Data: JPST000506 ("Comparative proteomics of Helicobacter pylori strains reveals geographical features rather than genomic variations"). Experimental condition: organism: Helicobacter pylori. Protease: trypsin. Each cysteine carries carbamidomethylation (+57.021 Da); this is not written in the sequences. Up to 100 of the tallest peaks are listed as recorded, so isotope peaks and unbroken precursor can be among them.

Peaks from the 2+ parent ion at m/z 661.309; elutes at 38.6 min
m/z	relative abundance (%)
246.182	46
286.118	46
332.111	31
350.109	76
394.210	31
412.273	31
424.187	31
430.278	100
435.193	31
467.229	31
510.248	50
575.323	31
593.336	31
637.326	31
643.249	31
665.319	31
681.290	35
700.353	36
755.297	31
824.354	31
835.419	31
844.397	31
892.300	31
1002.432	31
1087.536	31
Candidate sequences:
  SM[+15.9949]DIEHYPSVK	near certain, 99%
Elemental formula: C57H88N14O20S
Theoretical neutral mass: 1320.6020 Da
Bonds covered: 5 of 10
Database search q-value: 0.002
Observed mass: 1320.603 Da
Labelled peaks:
246.18  y2
430.28  y4
593.34  y5
1087.54  y9
350.11  b3
412.27  y4-18
575.32  y5-18